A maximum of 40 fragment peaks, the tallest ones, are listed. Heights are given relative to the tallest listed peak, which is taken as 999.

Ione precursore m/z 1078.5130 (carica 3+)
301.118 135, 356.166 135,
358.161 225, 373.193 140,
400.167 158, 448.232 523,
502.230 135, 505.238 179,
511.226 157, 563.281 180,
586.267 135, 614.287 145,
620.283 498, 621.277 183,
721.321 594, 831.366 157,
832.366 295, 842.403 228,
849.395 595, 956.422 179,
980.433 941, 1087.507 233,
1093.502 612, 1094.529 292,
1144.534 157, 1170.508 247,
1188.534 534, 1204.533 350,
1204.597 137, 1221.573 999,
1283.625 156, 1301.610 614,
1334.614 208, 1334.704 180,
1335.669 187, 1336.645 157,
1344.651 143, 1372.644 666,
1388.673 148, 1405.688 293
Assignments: b3+ (358.16), int QLM (373.19), y3+ (448.23), b4+ (505.24), b10-NH3++ (586.27), y5+ (620.28), y6+ (721.32), y7-H2O+ (831.37), y7-NH3+ (832.37), b7+ (842.40), y7+ (849.40), y8+ (980.43), b9+ (1087.51), y9+ (1093.50), b10-H2O+ (1170.51), b10+ (1188.53), y10-NH3+ (1204.53), y10+ (1221.57), b11-H2O+ (1283.63), b11+ (1301.61), a12+ (1344.65), b12+ (1372.64), y12-NH3+ (1388.67), y12+ (1405.69)
Rank 1: LDEFVTHNMTLAQVNDAIQLMQTGDC(cam)IR - confident, 99%
Mods: carbamidomethylation on C26
Molecular formula: C136H221N39O46S3
Calculated mass: 3232.5315 Da
Error: -4.4 ppm
Share of listed intensity explained: 78%
Protein: S-(hydroxymethyl)glutathione dehydrogenase (LOC110497793, A0A8C7VV28)
Species: Oncorhynchus mykiss
Order taken from the database: L1-E3, V5-H7, N8-M9, Q13-D16, A17-I18, G24-D25, C26-R28

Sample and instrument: The specimen is from Oncorhynchus mykiss. Recorded for this sample: material: posterior intestinal mucosa; treatment: Yersinia ruckeri biotype 1 (CSF007-82) bath exposure; time: 3 days post exposure; extract: FASP tryptic digest. Digestion protease: trypsin. Spectra were acquired on TripleTOF 5600.